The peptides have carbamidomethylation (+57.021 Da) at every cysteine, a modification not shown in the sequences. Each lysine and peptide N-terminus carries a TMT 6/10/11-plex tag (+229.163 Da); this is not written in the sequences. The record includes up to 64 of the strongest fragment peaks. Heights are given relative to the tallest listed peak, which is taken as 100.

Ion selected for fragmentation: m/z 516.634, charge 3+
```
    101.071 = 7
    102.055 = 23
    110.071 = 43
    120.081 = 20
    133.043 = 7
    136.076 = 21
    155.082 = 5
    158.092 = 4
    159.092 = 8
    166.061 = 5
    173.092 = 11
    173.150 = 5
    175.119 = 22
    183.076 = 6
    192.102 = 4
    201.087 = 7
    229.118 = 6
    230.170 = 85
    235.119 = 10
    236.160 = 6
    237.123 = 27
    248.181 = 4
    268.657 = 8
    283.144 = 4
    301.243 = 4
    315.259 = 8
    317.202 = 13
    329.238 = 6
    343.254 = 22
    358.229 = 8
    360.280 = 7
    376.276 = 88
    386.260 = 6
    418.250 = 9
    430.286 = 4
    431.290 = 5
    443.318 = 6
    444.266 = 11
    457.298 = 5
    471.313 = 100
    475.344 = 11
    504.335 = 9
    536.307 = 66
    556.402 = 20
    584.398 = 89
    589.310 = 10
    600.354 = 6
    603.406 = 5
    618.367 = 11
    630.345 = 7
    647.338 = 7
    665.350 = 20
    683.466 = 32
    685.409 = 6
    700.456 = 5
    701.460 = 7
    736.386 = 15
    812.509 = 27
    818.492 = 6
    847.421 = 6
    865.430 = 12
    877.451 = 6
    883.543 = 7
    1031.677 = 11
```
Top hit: LQLVEAECK (firm, 99%)
Modifications: only the fixed ones; Theoretical neutral mass: 1546.8795 Da; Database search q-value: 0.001; Protein: Rab GTPase-activating protein 1 (RABGAP1, Q9Y3P9); Residues: 1019-1027; Precursor neutral mass: 1546.880 Da; Residues the ladder does not order: none
Annotation: 101.071: Imm-Q | 102.055: Imm-E | 133.043: Imm-C(cam) | 173.092: EA-CO internal | 183.076: EA-H2O internal | 201.087: EA internal | 229.118: VE internal | 230.170: whole tag | 268.657: y2 2+ | 315.259: a1 | 343.254: b1 | 376.276: y1 | 443.318: a2 | 471.313: b2 | 536.307: y2 | 556.402: a3 | 584.398: b3 | 647.338: y3-H2O | 665.350: y3 | 683.466: b4 | 736.386: y4 | 812.509: b5 | 847.421: y5-H2O | 865.430: y5 | 883.543: b6

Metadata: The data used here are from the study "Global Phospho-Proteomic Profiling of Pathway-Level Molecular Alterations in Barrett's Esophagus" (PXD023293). Organism of origin: Homo sapiens. Sample details: material: esophageal biopsy; multiplexed: Barrett's esophagus, paired adjacent normal and non-Barrett's control biopsies. Proteolysis was carried out with trypsin. Instrument for these spectra: Q Exactive HF-X. These are deconvoluted peaks, so an ion of higher charge, the precursor included, can appear at its 1+ m/z.